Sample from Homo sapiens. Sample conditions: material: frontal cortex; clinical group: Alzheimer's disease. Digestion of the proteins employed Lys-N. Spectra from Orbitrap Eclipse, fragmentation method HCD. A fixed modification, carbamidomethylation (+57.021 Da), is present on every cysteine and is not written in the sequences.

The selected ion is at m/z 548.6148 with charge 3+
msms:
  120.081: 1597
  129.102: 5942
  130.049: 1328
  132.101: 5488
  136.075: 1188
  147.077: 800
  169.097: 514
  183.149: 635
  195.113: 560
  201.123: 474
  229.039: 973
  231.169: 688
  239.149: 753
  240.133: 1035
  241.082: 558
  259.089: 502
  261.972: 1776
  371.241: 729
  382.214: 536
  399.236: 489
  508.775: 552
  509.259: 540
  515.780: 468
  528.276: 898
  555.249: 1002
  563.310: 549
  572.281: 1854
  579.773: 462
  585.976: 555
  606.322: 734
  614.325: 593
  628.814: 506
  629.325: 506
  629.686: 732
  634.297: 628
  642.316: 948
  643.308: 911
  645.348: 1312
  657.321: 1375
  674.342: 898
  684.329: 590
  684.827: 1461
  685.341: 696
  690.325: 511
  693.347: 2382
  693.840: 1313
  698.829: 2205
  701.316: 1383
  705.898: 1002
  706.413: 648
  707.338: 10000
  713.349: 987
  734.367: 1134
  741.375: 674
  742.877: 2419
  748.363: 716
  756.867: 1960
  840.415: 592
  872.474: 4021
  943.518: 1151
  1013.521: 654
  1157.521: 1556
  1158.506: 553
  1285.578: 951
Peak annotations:
707.34	b12++
132.10	y1+
872.47	y7+
698.83	b12-NH3++
756.87	b13++
572.28	b5+
120.08	b2-H2O++
701.32	b6+
645.35	y5+
943.52	y8+
240.13	b2-NH3+
555.25	b5-NH3+
642.32	y11-NH3++
528.28	y9-NH3++
239.15	b2-H2O+
748.36	b13-NH3++
685.34	y12-H2O++
231.17	y2+
634.30	b11-NH3++
241.08	int EE-H2O
259.09	int EE
399.24	int LRE
Peptide call: KQSNNEANLREEVL (prob. 0.90)
Chemical formula: C67H114N22O26 | Explained intensity: 49% | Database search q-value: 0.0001 | From protein: Programmed cell death 6-interacting protein (PDCD6IP, Q8WUM4) | Species: Homo sapiens | Order taken from the database: K1-N5, N8-L9, R10-E12